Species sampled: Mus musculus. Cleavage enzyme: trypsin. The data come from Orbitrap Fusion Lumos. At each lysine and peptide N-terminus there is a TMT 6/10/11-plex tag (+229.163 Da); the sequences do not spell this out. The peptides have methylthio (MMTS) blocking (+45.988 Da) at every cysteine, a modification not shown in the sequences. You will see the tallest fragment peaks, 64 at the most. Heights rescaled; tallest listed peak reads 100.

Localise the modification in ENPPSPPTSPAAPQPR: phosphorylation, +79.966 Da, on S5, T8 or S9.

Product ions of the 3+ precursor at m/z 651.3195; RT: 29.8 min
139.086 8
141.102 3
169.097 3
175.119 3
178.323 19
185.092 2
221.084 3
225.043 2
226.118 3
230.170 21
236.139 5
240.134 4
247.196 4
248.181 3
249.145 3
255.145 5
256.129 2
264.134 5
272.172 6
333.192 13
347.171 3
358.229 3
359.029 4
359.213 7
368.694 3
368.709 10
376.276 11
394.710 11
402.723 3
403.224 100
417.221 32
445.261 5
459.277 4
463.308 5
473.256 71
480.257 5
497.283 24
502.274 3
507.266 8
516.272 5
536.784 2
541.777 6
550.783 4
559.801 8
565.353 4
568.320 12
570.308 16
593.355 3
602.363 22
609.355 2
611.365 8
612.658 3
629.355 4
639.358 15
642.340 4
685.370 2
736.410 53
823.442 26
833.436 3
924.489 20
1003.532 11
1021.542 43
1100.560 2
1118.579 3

On the basis of y11^2 at 559.801, y9 at 924.489 and y10 at 1021.542, the site that fits is S5, not T8. With the modification on S5 there is a fit to y8 at 823.442, y9 at 924.489 and y10 at 1021.542; with it on S9 there is not. The site is S5, that is, ENPPS(ph)PPTSPAAPQPR.

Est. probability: 0.99
Assignments:
ion	m/z
y8-H2O^2	403.224
b2	473.256
y7	736.410
y10	1021.542
y8	823.442
y4	497.283
cleaved tag	230.170
y9	924.489
b3	570.308
y6	639.358
y5	568.320
y10-H2O	1003.532
y7^2	368.709
y11^2	559.801
b1	359.213
y2	272.172
a2	445.261
y2-NH3	255.145
y4-NH3	480.257
int PAA	240.134
int PA	169.097
y10-H2O^2	502.274
b6-H3PO4	833.436
y4^2	249.145
int PA-CO	141.102
y1	175.119
int PQ	226.118
int SP	185.092
int SPA	256.129